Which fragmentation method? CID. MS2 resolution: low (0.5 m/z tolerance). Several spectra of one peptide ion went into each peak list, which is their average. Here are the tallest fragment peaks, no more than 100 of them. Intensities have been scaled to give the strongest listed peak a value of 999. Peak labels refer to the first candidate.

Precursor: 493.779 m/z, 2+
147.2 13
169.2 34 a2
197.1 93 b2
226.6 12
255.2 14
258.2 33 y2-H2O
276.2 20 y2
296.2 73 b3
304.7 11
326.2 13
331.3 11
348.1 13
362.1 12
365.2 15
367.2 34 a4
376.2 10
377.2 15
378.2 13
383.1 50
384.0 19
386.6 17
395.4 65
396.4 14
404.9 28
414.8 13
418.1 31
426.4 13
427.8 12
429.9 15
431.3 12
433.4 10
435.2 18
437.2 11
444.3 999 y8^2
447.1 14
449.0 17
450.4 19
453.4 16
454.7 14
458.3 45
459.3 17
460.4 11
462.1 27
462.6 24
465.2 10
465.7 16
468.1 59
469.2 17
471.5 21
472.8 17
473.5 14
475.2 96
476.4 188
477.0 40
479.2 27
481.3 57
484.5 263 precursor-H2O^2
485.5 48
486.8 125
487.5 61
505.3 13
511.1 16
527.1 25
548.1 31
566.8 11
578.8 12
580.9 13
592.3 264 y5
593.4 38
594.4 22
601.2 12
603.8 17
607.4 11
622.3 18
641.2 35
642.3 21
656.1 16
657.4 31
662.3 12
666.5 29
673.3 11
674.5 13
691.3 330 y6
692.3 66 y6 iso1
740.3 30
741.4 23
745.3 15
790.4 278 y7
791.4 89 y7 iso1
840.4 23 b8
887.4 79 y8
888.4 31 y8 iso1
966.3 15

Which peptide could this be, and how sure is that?
VPVVSQTEK (very strong, 99%)